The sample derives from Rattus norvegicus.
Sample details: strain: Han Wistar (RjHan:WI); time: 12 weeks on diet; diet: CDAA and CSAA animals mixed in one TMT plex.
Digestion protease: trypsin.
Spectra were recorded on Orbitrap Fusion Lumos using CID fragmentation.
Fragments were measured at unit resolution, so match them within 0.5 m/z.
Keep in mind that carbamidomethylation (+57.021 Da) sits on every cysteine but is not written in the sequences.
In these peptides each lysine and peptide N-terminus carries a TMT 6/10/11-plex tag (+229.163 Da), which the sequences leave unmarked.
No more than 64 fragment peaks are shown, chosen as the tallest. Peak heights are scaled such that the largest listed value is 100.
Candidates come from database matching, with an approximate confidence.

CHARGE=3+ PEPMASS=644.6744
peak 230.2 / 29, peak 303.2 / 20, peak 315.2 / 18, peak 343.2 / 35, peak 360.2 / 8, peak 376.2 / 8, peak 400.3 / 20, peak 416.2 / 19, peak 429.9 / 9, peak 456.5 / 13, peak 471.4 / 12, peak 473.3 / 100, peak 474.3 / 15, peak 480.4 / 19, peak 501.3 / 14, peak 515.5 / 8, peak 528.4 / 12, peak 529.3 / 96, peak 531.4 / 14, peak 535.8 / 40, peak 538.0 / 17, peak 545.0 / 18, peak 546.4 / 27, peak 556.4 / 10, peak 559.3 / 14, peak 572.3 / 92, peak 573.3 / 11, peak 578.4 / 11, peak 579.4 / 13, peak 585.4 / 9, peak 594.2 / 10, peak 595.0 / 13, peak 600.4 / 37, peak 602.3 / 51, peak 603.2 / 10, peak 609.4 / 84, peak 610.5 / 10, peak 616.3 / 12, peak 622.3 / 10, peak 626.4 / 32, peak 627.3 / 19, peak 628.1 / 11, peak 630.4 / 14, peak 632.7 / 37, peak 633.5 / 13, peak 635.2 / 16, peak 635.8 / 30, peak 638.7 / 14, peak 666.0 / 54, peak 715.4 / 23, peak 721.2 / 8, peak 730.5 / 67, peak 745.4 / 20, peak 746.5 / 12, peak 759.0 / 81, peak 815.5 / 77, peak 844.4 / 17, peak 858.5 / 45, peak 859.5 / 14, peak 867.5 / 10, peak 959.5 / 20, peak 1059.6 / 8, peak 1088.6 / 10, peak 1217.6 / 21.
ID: ETN(+0.98)GLLTEELEGLQR
Chance of being right: 0.85
Competing matches: n/a
Chemical formula: C79[13C]4H139N20[15N]O31 | Error: -1.9 ppm | Share of listed intensity explained: 57% | Backbone bonds with an ion: 9 of 14 | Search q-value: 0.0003 | Precursor neutral mass: 1931.001 Da | Residues the ladder does not order: E1-L5, Q14-R15
Peaks accounted for: y(2) 303.2, y(3) 416.2, b(7)-H2O++ 471.4, y(4) 473.3, y(4) isotope 474.3, b(7)++ 480.4, b(8)-H2O++ 535.8, y(9)++ 538.0, b(8)++ 545.0, y(10)++ 594.2, b(9)-H2O++ 600.4, y(5) 602.3, y(5) isotope 603.2, b(9)++ 609.4, precursor-H2O+++ 638.7, b(10)++ 666.0, y(6) 715.4, b(11)-H2O++ 721.2, b(11)++ 730.5, b(5) 745.4, b(5) isotope 746.5, b(12)++ 759.0, b(13)++ 815.5, y(7) 844.4, b(6) 858.5, b(6) isotope 859.5, b(7) 959.5, b(8) 1088.6, b(9) 1217.6